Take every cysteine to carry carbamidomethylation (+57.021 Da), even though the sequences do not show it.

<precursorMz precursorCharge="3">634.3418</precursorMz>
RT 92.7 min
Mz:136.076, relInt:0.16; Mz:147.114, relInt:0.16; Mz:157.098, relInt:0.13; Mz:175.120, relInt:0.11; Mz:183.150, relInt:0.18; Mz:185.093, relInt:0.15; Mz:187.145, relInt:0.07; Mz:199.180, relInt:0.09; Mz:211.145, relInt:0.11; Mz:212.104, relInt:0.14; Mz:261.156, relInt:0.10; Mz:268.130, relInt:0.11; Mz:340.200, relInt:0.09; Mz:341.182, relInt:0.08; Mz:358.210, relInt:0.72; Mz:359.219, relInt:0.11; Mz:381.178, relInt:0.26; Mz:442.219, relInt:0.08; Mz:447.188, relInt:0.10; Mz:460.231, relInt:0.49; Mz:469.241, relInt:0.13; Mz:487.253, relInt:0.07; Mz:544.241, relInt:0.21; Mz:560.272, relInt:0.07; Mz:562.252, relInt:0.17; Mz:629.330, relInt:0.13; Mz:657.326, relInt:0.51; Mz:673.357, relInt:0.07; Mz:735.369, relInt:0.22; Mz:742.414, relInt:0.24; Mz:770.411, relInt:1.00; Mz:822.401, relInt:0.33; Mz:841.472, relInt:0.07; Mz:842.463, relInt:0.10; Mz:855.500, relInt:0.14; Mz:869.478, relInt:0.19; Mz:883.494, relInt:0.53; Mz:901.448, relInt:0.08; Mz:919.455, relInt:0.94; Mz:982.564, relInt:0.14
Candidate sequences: {"LPPGEYILVPSTFEPNK": "secure"}
Elemental formula: C90H137N19O26
Precursor error: +2.8 ppm
Cleavages seen: 11 of 16
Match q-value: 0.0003
Protein: Calpain-2 catalytic subunit (CAPN2, P17655)
Position in protein: 477-493
Annotation:
Mz:136.076, relInt:0.16, assignment:immonium Y; Mz:147.114, relInt:0.16, assignment:y1; Mz:157.098, relInt:0.13, assignment:int. PS-CO; Mz:175.120, relInt:0.11, assignment:?; Mz:183.150, relInt:0.18, assignment:a2; Mz:185.093, relInt:0.15, assignment:int. PS; Mz:187.145, relInt:0.07, assignment:?; Mz:199.180, relInt:0.09, assignment:?; Mz:211.145, relInt:0.11, assignment:b2; Mz:212.104, relInt:0.14, assignment:int. PN; Mz:261.156, relInt:0.10, assignment:y2; Mz:268.130, relInt:0.11, assignment:?; Mz:340.200, relInt:0.09, assignment:y3-H2O; Mz:341.182, relInt:0.08, assignment:y3-NH3; Mz:358.210, relInt:0.72, assignment:y3; Mz:359.219, relInt:0.11, assignment:?; Mz:381.178, relInt:0.26, assignment:int. PPGE; Mz:442.219, relInt:0.08, assignment:?; Mz:447.188, relInt:0.10, assignment:int. PGEY; Mz:460.231, relInt:0.49, assignment:y8(2+); Mz:469.241, relInt:0.13, assignment:y4-H2O; Mz:487.253, relInt:0.07, assignment:y4; Mz:544.241, relInt:0.21, assignment:int. PPGEY; Mz:560.272, relInt:0.07, assignment:int. PGEYI; Mz:562.252, relInt:0.17, assignment:int. PSTFE; Mz:629.330, relInt:0.13, assignment:a6; Mz:657.326, relInt:0.51, assignment:b6; Mz:673.357, relInt:0.07, assignment:int. PGEYIL; Mz:735.369, relInt:0.22, assignment:y6; Mz:742.414, relInt:0.24, assignment:a7; Mz:770.411, relInt:1.00, assignment:b7; Mz:822.401, relInt:0.33, assignment:y7; Mz:841.472, relInt:0.07, assignment:?; Mz:842.463, relInt:0.10, assignment:?; Mz:855.500, relInt:0.14, assignment:a8; Mz:869.478, relInt:0.19, assignment:?; Mz:883.494, relInt:0.53, assignment:b8; Mz:901.448, relInt:0.08, assignment:y8-H2O; Mz:919.455, relInt:0.94, assignment:y8; Mz:982.564, relInt:0.14, assignment:b9

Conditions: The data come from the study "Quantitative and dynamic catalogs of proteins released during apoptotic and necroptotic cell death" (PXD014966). Sample organism: Homo sapiens. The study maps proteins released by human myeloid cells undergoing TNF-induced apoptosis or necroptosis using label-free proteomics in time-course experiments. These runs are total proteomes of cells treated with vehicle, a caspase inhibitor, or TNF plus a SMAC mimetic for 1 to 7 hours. Recorded for this sample: time: 7 h; method: label-free. Proteins were digested with trypsin. The method of fragmentation was HCD.